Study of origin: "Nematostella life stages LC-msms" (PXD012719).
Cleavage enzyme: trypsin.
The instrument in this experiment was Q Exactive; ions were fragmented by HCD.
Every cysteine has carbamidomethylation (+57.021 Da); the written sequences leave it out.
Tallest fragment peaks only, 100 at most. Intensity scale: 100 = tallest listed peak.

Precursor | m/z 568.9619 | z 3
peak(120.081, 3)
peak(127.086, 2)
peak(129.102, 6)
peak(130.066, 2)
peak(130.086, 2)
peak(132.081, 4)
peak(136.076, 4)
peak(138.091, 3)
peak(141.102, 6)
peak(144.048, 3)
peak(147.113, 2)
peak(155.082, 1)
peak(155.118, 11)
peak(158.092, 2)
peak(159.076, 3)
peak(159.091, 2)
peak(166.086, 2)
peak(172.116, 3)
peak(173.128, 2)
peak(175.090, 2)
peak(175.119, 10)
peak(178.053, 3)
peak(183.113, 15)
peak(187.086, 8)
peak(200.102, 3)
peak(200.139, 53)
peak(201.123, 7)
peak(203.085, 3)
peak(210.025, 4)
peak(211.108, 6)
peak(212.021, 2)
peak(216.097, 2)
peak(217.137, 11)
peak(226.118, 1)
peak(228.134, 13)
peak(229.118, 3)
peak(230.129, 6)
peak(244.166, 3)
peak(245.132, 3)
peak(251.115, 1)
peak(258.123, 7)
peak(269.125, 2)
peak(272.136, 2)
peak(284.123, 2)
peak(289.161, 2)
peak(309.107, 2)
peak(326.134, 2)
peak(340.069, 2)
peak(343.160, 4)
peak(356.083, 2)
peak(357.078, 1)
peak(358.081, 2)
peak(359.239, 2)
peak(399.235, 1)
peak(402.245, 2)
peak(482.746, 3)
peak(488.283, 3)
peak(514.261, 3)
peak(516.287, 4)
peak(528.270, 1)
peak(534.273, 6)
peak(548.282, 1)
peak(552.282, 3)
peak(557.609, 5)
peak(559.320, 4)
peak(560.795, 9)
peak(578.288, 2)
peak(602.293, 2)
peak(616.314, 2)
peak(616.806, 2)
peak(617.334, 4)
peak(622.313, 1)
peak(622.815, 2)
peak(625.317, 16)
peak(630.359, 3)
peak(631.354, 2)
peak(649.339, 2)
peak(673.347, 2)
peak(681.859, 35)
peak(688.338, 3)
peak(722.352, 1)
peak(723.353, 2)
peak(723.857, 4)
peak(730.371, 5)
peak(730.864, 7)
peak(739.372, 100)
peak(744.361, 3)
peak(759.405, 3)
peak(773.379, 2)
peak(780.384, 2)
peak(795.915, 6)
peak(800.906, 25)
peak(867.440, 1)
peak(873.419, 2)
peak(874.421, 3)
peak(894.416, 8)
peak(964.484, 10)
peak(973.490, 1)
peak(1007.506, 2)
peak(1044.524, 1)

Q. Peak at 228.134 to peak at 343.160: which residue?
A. The gap is 115.026, which matches aspartate (D), residue mass 115.027.

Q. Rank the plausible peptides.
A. NLDIERPSYTNLNR [0.99]

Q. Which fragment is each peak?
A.
175.119	y1
289.161	y2
402.245	y3
516.287	y4
617.334	y5
964.484	y8
482.746	y8++
560.795	y9++
625.317	y10++
681.859	y11++
739.372	y12++
795.915	y13++
228.134	b2
343.160	b3
158.092	y1-NH3
272.136	y2-NH3
552.282	y9-NH3++
616.314	y10-H2O++
616.806	y10-NH3++
673.347	y11-NH3++
730.371	y12-H2O++
730.864	y12-NH3++
211.108	b2-NH3
326.134	b3-NH3
200.139	a2
201.123	int. LD-CO
216.097	int. TN
229.118	int. LD
399.235	int. IER
514.261	int. DIER
136.076	imm(Y)

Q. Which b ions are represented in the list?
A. b2 and b3.

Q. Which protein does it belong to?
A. Tubulin alpha chain (NEMVEDRAFT_v1g242597, A7S3G2), residues 216 to 229.

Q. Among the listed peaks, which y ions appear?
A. y1, y2, y3, y4, y5, y8, y9, y10, y11, y12 and y13.